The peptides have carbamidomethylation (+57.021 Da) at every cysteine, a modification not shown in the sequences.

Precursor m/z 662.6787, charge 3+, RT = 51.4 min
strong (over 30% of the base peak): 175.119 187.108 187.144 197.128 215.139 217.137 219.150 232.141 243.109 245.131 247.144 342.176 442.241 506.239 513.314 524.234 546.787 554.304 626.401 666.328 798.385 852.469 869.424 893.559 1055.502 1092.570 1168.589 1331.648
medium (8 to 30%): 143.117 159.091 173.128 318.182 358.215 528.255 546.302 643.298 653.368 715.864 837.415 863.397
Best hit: ITVNQVYLWAHDNASVR [0.99]
Mods: none
Error: +1.2 ppm
Matched intensity: 40%
Bond coverage: 9 of 16
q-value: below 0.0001
Protein: Low molecular weight antigen MTB12-like C-terminal domain-containing protein (FRAAL1327, Q0RR36)
Residues: 288-304
Organism: Frankia alni
Measured neutral mass: 1985.014 Da
Assignments: 159.091 (imm W), 175.119 (y1), 187.144 (a2), 197.128 (b2-18), 215.139 (b2), 342.176 (VNQ internal), 528.255 (y9(2+)), 546.302 (y5), 666.328 (y11(2+)), 715.864 (y12(2+)), 798.385 (y7), 869.424 (y8), 1055.502 (y9), 1168.589 (y10), 1331.648 (y11)

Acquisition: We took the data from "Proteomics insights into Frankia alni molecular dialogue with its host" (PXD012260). The origin of the sample is Frankia alni ACN14a. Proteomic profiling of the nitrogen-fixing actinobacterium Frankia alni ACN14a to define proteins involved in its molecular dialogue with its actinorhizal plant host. Conditions of this sample: strain: ACN14a. enzyme=trypsin. The data come from Q Exactive.